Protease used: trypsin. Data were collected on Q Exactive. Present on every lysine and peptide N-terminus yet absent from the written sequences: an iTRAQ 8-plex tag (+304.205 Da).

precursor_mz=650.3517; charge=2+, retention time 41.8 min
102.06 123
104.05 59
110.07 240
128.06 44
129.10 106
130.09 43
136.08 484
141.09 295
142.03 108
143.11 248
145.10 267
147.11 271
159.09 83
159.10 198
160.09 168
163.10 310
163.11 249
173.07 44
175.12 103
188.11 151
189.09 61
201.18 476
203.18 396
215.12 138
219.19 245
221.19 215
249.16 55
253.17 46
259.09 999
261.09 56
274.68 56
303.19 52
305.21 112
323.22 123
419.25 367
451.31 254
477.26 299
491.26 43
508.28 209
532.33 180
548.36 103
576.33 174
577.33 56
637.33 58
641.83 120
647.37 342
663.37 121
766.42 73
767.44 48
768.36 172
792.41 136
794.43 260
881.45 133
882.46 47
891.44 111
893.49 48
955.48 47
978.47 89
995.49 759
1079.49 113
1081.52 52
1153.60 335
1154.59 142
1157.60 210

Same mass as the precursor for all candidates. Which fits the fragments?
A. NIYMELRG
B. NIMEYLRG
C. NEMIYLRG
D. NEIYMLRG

Answer: B

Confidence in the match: 99%
Labelled peaks: 102.06 is imm. E | 104.05 is imm. M | 136.08 is imm. Y | 215.12 is y2-NH3 | 305.21 is intact tag | 419.25 is b1 | 491.26 is y4-NH3 | 508.28 is y4 | 532.33 is b2 | 637.33 is y5 | 641.83 is prec-NH3^2 | 663.37 is b3 | 768.36 is y6 | 792.41 is b4 | 881.45 is y7 | 955.48 is b5